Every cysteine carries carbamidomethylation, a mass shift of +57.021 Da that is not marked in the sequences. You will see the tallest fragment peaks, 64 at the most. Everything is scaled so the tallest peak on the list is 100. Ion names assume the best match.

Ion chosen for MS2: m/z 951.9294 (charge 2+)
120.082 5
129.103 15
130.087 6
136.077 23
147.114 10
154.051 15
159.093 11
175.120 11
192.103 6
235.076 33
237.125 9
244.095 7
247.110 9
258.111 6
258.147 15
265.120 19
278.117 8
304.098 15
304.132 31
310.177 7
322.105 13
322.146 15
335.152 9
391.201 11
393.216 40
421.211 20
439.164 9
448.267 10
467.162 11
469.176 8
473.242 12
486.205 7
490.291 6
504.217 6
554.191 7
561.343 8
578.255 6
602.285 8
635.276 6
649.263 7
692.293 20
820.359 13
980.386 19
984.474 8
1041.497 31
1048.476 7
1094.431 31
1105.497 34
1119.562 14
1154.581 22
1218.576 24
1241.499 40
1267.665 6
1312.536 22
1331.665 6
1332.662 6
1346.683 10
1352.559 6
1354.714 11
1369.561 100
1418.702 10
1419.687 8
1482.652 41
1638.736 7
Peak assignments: 175.12: y1 +R | 335.15: y2 +C | 578.26: y4 +GW | 635.28: y5 +G | 692.29: y6 +G | 820.36: y7 +Q | 980.39: y8 +C | 1094.43: y9 +N | 1241.50: y10 +F | 1312.54: y11 +A | 1369.56: y12 +G | 1482.65: y13 +I | 1638.74: y15 +GV | 265.12: b2 +YT | 322.15: b3 +G | 421.21: b4 +V | 247.11: b2-H2O | 304.13: b3-H2O | 237.13: a2 | 393.22: a4 | 258.15: int. TGV | 120.08: imm. F | 136.08: imm. Y | 159.09: imm. W
Candidate: YTGVIGAFNCQGGGWCR (high)
Modifications: only the fixed ones
Calculated monoisotopic mass: 1901.8301 Da
Matched intensity: 53%
Bonds covered: 14 of 16
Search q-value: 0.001
Precursor neutral mass: 1901.844 Da

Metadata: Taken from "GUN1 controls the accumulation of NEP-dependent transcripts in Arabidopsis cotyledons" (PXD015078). Material from Arabidopsis thaliana was analysed. Experimental condition: strain: Col-0; genotype: wild type; material: seedlings (cotyledons); treatment: lincomycin; time: 6 days after sowing; extract: soluble protein fraction. The proteins had been digested by trypsin. Which instrument? Q Exactive.